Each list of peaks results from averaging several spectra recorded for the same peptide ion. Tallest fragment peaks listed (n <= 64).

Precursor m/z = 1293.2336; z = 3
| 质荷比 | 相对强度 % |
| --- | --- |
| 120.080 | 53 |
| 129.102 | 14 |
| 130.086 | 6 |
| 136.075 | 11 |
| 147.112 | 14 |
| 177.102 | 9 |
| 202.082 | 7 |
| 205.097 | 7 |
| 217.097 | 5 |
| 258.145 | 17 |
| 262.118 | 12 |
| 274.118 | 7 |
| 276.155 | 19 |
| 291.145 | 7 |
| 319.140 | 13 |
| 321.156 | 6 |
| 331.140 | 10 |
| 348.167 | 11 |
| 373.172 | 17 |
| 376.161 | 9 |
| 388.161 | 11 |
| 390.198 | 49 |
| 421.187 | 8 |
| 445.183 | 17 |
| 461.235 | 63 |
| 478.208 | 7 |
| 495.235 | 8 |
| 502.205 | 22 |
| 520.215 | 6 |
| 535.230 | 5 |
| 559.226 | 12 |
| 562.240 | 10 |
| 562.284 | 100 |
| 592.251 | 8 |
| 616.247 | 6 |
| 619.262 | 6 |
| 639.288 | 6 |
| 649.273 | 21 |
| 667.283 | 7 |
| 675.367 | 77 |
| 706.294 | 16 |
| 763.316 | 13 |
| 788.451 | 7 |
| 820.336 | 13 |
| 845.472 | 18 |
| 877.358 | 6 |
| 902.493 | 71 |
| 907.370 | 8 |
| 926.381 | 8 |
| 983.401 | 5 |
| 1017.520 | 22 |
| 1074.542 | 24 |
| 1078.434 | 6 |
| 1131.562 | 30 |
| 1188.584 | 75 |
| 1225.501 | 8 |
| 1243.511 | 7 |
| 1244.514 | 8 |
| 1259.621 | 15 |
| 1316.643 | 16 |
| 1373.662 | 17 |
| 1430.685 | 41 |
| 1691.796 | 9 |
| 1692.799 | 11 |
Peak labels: 147.112 -> y1 +K | 276.155 -> y2 +E | 390.198 -> y3 +N | 461.235 -> y4 +A | 562.284 -> y5 +T | 675.367 -> y6 +L | 788.451 -> y7 +I | 845.472 -> y8 +G | 902.493 -> y9 +G | 1017.520 -> y10 +D | 1074.542 -> y11 +G | 1131.562 -> y12 +G | 1188.584 -> y13 +G | 1259.621 -> y14 +A | 1316.643 -> y15 +G | 1373.662 -> y16 +G | 1430.685 -> y17 +G | 1691.796 -> y20 +GGF | 202.082 -> b3 +SGG | 520.215 -> b7 | 667.283 -> b8 +F | 1243.511 -> b16 | 129.102 -> y1-H2O | 130.086 -> y1-NH3 | 258.145 -> y2-H2O | 373.172 -> y3-NH3 | 331.140 -> b4-H2O | 388.161 -> b5-H2O | 445.183 -> b6-H2O | 502.205 -> b7-H2O | 649.273 -> b8-H2O | 706.294 -> b9-H2O | 763.316 -> b10-H2O | 820.336 -> b11-H2O | 907.370 -> b12-H2O | 1078.434 -> b15-H2O | 1225.501 -> b16-H2O | 639.288 -> a8 | 177.102 -> internal GF-CO | 205.097 -> internal GF | 262.118 -> internal GGF | 319.140 -> internal GGFG | 120.080 -> imm. F | 136.075 -> imm. Y | 1244.514 -> b16 M+1 | 1692.799 -> y20 M+1
Rank 1: SGGFGGGFGGGSGGGFGGGYGSGFGGFGGFGGGAGGGDGGILTANEK
Confidence in the match: 90%
Not ruled out: none found
Modifications: none
Molecular formula: C169H233N49O58
Calculated monoisotopic mass: 3876.6789 Da
Species: Homo sapiens
Order not shown by the fragments: S1-G3, F4-G7, G9-F16, G17-F27, G28-F30

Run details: Sample origin: Homo sapiens. The technique used to fragment the peptides was HCD.